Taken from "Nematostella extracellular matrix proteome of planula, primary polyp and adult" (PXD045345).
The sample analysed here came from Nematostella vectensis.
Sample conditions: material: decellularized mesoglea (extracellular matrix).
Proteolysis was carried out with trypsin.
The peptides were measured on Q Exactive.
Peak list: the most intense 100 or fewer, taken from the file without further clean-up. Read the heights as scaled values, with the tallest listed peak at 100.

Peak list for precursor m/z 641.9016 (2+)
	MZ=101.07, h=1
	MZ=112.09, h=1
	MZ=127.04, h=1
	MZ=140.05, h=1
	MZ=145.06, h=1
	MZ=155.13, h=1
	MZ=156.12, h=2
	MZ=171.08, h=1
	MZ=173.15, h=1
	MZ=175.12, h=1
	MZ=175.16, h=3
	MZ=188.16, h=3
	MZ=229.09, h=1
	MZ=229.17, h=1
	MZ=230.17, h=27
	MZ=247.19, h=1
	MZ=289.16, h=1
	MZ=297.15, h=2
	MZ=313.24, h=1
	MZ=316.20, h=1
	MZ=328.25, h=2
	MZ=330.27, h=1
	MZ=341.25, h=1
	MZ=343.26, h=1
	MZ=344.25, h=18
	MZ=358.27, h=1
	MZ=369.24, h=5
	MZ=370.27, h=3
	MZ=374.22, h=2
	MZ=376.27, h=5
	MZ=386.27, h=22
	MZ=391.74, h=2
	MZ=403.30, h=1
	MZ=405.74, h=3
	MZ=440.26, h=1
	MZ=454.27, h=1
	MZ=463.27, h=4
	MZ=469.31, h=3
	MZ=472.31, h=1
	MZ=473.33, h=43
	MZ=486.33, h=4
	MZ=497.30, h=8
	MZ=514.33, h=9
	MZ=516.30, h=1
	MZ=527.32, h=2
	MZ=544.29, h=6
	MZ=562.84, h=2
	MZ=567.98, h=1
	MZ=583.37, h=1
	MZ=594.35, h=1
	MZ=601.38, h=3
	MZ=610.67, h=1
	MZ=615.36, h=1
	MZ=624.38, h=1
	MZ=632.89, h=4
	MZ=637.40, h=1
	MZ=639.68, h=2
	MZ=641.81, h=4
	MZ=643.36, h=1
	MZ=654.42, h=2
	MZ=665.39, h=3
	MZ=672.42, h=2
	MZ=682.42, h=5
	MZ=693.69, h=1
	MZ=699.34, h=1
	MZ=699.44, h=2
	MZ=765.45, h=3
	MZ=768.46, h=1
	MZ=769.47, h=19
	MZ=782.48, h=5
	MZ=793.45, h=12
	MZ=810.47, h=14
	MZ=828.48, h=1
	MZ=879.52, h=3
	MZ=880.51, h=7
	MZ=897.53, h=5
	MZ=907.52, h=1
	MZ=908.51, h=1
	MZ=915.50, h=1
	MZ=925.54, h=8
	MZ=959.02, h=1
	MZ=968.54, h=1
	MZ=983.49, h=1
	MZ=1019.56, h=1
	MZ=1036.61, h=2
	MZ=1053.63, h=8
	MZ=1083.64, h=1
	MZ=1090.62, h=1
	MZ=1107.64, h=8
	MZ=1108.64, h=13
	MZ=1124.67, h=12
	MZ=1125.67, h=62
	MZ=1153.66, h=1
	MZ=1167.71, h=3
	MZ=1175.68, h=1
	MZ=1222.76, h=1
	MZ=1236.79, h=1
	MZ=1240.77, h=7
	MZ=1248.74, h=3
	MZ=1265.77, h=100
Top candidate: [+229.1629]-RQPAQPK[+229.1629] (99%)
Calculated mass: 1281.7923 Da; Explained intensity: 39%; Bonds covered: 6 of 6; Source protein: Large ribosomal subunit protein eL21 (NEMVEDRAFT_v1g237086, A7SBD1); Species: Nematostella vectensis
Identified fragments:
| m/z | ion |
|---|---|
| 473.33 | y2 |
| 230.17 | cleaved tag |
| 386.27 | b1 |
| 769.47 | y5 |
| 810.47 | b5 |
| 793.45 | b5-NH3 |
| 514.33 | b2 |
| 497.30 | b2-NH3 |
| 880.51 | y6-NH3 |
| 376.27 | y1 |
| 782.48 | a5 |
| 897.53 | y6 |
| 682.42 | b4 |
| 486.33 | a2 |
| 632.89 | prec-H2O^2 |
| 665.39 | b4-NH3 |
| 601.38 | y3 |
| 405.74 | b5^2 |
| 672.42 | y4 |
| 654.42 | a4 |
| 297.15 | internal QPA |
| 583.37 | y3-H2O |
| 454.27 | b6^2 |
| 907.52 | b6 |
| 112.09 | R-NH3 immonium |
| 101.07 | Q immonium |
| 594.35 | b3-NH3 |
| 358.27 | a1 |